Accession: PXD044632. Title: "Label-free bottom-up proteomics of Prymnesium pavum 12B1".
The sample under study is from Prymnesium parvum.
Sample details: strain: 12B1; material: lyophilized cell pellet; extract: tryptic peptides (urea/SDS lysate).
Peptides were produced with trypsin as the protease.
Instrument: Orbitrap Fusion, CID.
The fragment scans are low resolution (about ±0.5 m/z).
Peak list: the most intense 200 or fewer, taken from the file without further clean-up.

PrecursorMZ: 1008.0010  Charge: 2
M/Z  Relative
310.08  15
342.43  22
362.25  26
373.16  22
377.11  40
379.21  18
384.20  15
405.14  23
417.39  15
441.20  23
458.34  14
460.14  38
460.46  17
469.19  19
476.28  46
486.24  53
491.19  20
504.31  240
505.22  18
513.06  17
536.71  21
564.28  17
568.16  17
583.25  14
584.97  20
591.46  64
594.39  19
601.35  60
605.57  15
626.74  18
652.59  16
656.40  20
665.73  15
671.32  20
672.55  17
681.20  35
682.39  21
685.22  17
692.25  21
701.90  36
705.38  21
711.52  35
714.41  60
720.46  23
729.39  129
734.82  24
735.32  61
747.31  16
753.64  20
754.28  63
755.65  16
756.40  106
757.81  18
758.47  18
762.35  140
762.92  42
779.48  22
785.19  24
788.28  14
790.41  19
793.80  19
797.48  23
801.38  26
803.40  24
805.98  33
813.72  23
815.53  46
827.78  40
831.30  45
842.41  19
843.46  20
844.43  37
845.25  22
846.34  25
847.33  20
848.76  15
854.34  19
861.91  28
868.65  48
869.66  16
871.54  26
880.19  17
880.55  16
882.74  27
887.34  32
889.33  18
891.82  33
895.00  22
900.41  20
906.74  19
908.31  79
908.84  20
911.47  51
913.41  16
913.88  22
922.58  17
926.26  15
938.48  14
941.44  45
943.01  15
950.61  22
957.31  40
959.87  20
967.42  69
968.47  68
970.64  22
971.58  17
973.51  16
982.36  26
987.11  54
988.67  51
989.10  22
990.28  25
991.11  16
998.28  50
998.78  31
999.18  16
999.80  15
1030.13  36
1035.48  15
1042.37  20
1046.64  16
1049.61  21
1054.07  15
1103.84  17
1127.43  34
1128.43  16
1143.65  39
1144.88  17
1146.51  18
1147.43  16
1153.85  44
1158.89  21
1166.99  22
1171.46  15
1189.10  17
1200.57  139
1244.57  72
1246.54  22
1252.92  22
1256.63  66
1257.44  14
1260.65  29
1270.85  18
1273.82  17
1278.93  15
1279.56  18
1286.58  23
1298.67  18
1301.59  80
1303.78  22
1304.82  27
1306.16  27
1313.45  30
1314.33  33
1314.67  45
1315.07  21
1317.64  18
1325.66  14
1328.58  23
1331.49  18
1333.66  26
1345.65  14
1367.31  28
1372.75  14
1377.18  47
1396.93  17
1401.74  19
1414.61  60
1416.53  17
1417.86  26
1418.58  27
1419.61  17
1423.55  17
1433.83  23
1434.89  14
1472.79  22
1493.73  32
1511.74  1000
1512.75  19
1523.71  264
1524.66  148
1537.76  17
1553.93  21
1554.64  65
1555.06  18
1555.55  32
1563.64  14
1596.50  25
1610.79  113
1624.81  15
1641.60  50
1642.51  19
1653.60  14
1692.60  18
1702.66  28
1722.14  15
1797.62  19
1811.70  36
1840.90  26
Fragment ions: 729.39 y6, 844.43 y7 +D, 1200.57 y11, 1301.59 y12 +T, 1511.74 y14 +PL, 756.40 y14^2+, 1610.79 y15 +V, 405.14 b4, 714.41 b7 +VPL, 815.53 b8 +T, 1286.58 b13, 1840.90 b18, 373.16 y3-H2O, 797.48 b8-H2O, 911.47 b10-H2O, 377.11 a4, 476.28 a5, 504.31 y4 or b5, 845.25 y7 iso1, 1512.75 y14 iso1
Candidate: SPGYVPLTGGELDQPLSER [99%]
Theoretical neutral mass: 2014.0007 Da
Share of listed intensity explained: 31%
Protein: Protein transport protein SEC24 (AB1Y20_007747, A0AB34ISS6)
Taxon: Prymnesium parvum
Precursor neutral mass: 2013.987 Da
Order not fixed by the main ion series: S1-Y4, P6-L7, G9-L12, Q14-E18